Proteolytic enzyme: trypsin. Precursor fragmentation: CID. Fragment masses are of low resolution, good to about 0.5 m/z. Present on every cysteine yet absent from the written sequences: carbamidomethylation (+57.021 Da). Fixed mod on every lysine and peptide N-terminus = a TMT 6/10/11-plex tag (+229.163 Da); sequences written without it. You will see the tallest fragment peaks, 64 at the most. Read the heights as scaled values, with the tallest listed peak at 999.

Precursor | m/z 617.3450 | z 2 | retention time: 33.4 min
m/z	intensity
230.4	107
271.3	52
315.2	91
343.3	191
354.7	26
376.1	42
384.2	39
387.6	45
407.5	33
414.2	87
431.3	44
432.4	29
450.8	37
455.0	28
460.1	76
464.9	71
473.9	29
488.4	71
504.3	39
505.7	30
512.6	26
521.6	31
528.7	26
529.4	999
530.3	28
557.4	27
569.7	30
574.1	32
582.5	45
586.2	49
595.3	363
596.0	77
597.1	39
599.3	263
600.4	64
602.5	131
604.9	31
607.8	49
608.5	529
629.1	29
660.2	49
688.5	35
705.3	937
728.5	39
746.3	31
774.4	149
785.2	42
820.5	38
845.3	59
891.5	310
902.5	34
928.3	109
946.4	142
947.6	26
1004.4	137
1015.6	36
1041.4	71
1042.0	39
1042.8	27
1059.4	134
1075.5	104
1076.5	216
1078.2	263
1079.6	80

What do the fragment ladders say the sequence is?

The neutral mass of the precursor (m/z 617.3450, 2+) is 1232.675 Da.

y ladder as read from the C-terminus, with water plus a proton (19.018) as the base:
y 705.3: +686.3 = a gap, left open
y 820.5: +115.2 = D
y 891.5: +71.0 = A
End of the y ladder to MH+: 342.2 = L/I with the terminal +229.16

The b series is read from the N-terminus and starts from a proton (1.007):
b1 343.3: +342.3 = L/I with the terminal +229.16
b2 414.2: +70.9 = A
b3 529.4: +115.2 = D
b4 660.2: +130.8 = M
b5 774.4: +114.2 = N
b6 845.3: +70.9 = A
b7 946.4: +101.1 = T
b8 1059.4: +113.0 = L/I
(MH+ - H2O) less the final b ion: 156.3 = R

The matched peptide is LADMNATIR, calculated mass 1232.675 Da. The mass differences alone cannot distinguish L from I.

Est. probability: 0.99
Annotated peaks:
- b3, 529.4
- y6, 705.3
- precursor-H2O^2+, 608.5
- y8, 891.5
- b1, 343.3
- b5, 774.4
- b7, 946.4
- b8, 1059.4
- b7-H2O, 928.3
- a1, 315.2
- b2, 414.2
- b6, 845.3
- b4, 660.2
- y7, 820.5
- a5, 746.3
- b3 isotope, 530.3
- b7 isotope, 947.6